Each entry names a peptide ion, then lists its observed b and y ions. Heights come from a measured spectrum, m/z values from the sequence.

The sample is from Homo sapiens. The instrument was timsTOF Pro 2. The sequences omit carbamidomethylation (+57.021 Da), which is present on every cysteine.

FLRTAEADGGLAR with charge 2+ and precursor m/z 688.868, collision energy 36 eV
588.310	78	y6
589.346	82	b5
659.347	100	y7
960.474	26	y10
961.474	35	b9
1116.576	83	y11
1202.616	77	b12

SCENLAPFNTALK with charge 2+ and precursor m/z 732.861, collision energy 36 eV
248.070	62	b2
331.234	70	y3
377.113	22	b3
491.155	37	b4
546.325	36	y5
604.240	20	b5
675.277	16	b6
790.446	100	y7
861.483	67	y8
974.567	28	y9
1033.441	14	b9
1088.610	35	y10
1217.652	20	y11

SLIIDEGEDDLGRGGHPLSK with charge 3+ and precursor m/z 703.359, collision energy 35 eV
234.145	50	y2
314.207	42	b3
444.282	94	y4
454.757	63	y9^2+
511.299	37	y10^2+
542.318	33	b5
568.812	37	y11^2+
581.341	6	y5
626.326	56	y12^2+
690.847	46	y13^2+
719.358	50	y14^2+
783.879	44	y15^2+
841.392	52	y16^2+
897.935	100	y17^2+
908.506	49	y9
954.477	28	y18^2+
1021.590	43	y10
1136.617	40	y11
1681.778	13	y16

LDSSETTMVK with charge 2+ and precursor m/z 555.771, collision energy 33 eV
246.181	55	y2
316.150	42	b3
377.222	92	y3
403.182	26	b4
478.269	75	y4
579.317	62	y5
708.360	74	y6
795.392	58	y7
865.361	34	b8
882.424	80	y8
997.451	100	y9

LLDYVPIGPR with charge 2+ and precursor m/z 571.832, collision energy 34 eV
342.202	37	b3
442.277	36	y4
505.266	20	b4
539.330	78	y5
638.398	43	y6
801.462	59	y7
871.492	6	b8
916.489	100	y8
1029.573	28	y9